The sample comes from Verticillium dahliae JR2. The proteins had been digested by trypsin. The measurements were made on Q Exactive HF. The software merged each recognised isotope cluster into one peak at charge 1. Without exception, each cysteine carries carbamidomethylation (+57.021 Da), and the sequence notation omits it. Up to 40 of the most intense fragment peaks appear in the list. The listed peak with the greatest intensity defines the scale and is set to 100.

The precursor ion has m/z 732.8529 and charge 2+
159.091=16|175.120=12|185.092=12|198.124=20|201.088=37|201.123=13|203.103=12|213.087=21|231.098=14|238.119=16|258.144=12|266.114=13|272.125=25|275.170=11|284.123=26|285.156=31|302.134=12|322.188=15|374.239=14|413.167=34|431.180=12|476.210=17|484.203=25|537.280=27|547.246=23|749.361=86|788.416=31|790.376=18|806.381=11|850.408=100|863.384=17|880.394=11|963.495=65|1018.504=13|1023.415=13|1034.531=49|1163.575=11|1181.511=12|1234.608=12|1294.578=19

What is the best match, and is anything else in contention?
ETAEAITPDGWFK
Estimated probability: 99%

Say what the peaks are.
850.408 → y7+
749.361 → y6+
963.495 → y8+
1034.531 → y9+
201.088 → internal-AE
413.167 → b4-H2O+
537.280 → y4+
284.123 → b3-H2O+
484.203 → b5-H2O+
272.125 → internal-AEA
213.087 → b2-H2O+
159.091 → W immonium
231.098 → b2+
302.134 → b3+
203.103 → a2+
431.180 → b4+
1234.608 → y11+
1163.575 → y10+

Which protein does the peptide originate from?
AMP-dependent synthetase/ligase domain-containing protein (BJF96_g2458, A0A2J8CIK2), residues 527 to 539.

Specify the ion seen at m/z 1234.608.
m/z 1234.608 represents y11+, namely the last 11 residues (AEAITPDGWFK), charge 1+.